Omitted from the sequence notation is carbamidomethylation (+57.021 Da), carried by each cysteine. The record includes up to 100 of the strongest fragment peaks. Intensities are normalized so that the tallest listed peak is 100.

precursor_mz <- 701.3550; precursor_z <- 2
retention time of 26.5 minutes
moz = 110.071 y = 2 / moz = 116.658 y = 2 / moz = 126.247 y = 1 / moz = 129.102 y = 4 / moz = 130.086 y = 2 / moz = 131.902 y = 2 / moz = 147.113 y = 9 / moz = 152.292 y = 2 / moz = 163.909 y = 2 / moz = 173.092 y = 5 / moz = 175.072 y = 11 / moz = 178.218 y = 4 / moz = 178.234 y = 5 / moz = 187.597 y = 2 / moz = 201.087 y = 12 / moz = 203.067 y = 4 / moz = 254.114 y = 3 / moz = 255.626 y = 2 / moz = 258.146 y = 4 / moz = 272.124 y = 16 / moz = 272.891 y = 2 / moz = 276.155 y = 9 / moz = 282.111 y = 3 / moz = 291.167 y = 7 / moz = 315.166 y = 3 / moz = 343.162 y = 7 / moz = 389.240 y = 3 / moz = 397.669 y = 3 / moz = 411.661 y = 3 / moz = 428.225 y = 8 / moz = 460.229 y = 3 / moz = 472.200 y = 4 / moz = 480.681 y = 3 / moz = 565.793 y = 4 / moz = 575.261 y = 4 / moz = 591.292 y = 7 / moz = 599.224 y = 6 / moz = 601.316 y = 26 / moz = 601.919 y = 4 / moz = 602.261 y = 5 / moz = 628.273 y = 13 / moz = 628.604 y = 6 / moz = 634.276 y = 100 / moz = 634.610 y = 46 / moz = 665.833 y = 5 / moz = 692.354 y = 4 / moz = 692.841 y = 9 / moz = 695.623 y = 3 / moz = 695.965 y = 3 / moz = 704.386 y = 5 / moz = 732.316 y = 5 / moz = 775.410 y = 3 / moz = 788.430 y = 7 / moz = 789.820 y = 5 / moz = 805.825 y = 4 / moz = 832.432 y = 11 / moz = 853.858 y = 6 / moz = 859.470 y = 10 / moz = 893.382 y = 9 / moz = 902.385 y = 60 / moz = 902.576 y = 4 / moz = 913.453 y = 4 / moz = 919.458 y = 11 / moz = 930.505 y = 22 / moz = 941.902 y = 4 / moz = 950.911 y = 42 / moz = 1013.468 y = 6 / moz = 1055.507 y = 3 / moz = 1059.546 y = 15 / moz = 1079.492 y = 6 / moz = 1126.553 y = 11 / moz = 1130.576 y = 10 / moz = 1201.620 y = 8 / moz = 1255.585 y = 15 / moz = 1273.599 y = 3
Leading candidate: AEAAEAANRELEK
Match confidence: almost certain, 99%
Competing matches: n/a
Molecular formula: C57H96N18O23
Error: +4.2 ppm
Share of listed intensity explained: 34%
Backbone bonds with an ion: 10 of 12
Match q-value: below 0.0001
Precursor neutral mass: 1400.695 Da
Order taken from the database: N8-E10
Identified fragments: 601.316 [y_11 2+], 930.505 [y_8], 272.124 [b_3], 1255.585 [b_12], 1059.546 [y_9], 201.087 [b_2], 1126.553 [b_11], 1130.576 [y_10], 859.470 [y_7], 692.841 [parent-NH3 2+], 147.113 [y_1], 276.155 [y_2], 1201.620 [y_11], 788.430 [y_6], 343.162 [b_4], 1013.468 [b_10], 665.833 [y_12 2+], 173.092 [a_2], 472.200 [b_5], 258.146 [y_2-H2O], 692.354 [parent-H2O 2+], 565.793 [y_10 2+], 129.102 [y_1-H2O], 315.166 [a_4], 254.114 [b_3-H2O], 389.240 [y_3], 130.086 [y_1-NH3]

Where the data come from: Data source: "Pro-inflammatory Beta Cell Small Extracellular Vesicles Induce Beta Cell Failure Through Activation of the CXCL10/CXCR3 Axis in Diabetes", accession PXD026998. The material is from Mus musculus. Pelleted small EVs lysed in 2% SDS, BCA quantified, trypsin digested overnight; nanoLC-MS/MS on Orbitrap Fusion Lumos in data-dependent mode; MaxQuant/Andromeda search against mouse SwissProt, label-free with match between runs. Proteins were cut into peptides with trypsin. MS instrument: Orbitrap Fusion Lumos | fragmentation: HCD.